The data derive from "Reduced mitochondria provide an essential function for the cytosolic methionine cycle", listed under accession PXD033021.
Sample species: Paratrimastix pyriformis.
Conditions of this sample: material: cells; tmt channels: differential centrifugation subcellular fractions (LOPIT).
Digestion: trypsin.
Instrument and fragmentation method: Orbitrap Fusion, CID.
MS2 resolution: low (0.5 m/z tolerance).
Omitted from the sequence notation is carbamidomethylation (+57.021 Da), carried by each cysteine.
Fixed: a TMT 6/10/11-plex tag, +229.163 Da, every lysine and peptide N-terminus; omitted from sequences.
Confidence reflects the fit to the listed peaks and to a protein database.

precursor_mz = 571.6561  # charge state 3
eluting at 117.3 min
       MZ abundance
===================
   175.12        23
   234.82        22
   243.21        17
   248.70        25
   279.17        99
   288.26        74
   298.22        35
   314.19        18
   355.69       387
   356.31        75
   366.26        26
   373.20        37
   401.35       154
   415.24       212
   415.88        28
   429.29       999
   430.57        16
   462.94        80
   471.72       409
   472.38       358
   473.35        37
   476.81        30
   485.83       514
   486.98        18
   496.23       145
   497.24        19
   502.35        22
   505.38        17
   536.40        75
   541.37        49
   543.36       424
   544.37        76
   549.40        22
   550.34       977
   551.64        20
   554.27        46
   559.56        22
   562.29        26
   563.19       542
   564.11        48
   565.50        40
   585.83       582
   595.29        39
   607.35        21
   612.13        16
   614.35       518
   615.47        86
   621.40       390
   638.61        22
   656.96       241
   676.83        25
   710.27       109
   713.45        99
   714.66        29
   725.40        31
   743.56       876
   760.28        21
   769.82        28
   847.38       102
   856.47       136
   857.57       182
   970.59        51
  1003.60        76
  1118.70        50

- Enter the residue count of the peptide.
  A total of 13 residues.

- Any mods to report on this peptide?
  No modifications to list.

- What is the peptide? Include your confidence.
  {"EHVDFIEAAALLR": "99%"}

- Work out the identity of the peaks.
  550.34,b7++
743.56,y7
585.83,b8++
614.35,y6
485.83,b6++
543.36,y5
621.40,b9++
355.69,b4++
472.38,y4
656.96,b10++
857.57,b5
401.35,y3
496.23,b2
856.47,y8
710.27,b4
713.45,b11++
615.47,y6 M+1
1003.60,y9
544.37,y5 M+1
288.26,y2
970.59,b6
1118.70,y10
595.29,b3
473.35,y4 M+1
298.22,b3++
725.40,y7-H2O
248.70,b2++
175.12,y1
502.35,y9++
497.24,b2 M+1

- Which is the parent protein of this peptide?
  Ubiquitin-activating enzyme E1 1 (PAPYR_7259, A0ABQ8UDI7), residues 832 to 844.

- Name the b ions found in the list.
  b2, b3, b4, b5, b6, b7, b8, b9, b10 and b11.

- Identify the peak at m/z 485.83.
  m/z 485.83 represents b6++, namely the first 6 residues (EHVDFI), charge 2+.

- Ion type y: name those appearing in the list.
  y1, y2, y3, y4, y5, y6, y7, y8, y9 and y10.